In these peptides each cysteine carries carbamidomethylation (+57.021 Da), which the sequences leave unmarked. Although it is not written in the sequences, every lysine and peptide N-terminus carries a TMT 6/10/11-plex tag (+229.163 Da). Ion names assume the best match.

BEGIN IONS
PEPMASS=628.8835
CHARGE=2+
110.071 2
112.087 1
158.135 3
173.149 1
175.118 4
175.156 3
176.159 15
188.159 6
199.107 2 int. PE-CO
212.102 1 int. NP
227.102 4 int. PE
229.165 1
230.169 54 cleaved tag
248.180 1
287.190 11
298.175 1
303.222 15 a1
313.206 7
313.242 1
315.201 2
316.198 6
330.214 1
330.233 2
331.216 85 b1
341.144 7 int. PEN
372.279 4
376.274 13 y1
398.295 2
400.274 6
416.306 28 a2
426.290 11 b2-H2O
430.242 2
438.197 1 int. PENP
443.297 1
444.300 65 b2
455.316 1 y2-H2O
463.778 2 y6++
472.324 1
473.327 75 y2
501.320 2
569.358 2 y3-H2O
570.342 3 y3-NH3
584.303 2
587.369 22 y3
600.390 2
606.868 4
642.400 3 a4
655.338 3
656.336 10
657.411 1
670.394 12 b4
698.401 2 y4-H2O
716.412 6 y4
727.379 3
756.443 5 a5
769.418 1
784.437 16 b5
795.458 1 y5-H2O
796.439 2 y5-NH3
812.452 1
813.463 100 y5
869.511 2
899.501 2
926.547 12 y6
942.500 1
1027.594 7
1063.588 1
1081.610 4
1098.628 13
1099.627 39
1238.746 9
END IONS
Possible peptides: {"TIPENPK": "99%"}
Monoisotopic mass: 1255.7542 Da
Bond coverage: 6 of 6
Organism: Nematostella vectensis
Neutral mass: 1255.752 Da
Order not shown by the fragments: none

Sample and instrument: The sample originates from Nematostella vectensis. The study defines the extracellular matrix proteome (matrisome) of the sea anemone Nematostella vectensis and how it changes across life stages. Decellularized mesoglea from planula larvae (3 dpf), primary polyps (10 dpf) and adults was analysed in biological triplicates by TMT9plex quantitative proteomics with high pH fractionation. Cleavage enzyme: trypsin. Acquisition instrument: Q Exactive.